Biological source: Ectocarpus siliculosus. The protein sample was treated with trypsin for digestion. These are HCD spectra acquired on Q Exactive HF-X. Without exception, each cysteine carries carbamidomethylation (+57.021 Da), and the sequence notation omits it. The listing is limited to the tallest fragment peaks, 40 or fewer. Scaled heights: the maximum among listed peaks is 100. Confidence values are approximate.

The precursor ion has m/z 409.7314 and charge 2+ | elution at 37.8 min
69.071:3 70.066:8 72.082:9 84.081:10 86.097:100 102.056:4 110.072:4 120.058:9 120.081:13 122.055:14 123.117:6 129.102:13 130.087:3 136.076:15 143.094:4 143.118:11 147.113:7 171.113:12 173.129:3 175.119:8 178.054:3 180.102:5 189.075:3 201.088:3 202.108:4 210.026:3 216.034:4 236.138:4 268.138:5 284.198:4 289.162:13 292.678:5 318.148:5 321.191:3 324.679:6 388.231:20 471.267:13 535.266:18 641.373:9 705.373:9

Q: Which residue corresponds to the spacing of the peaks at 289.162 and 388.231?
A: The gap amounts to 99.069; the matching residue is valine (V) at residue mass 99.068.

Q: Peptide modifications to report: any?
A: Reportable modification: yes; oxidation on M4.

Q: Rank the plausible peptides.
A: IGIM[Oxidation]VGGR - very likely, 95%

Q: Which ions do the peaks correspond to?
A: {"86.097": "imm. L/I", "388.231": "y4", "535.266": "y5", "289.162": "y3", "471.267": "y5-CH4SO", "171.113": "b2", "143.118": "a2", "641.373": "y7-CH4SO", "72.082": "imm. V", "705.373": "y7", "175.119": "y1", "324.679": "y6(2+)", "318.148": "GIM[Oxidation] internal", "268.138": "y5(2+)", "292.678": "y6-CH4SO(2+)", "284.198": "b3", "236.138": "y5-CH4SO(2+)"}

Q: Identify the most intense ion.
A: That peak, m/z 86.097, is imm. L/I: the immonium ion of leucine or isoleucine.

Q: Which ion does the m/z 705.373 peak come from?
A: m/z 705.373 is labelled y7, which refers to the last 7 residues (GIMVGGR), charge 1+.

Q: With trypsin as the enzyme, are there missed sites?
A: No missed cleavages.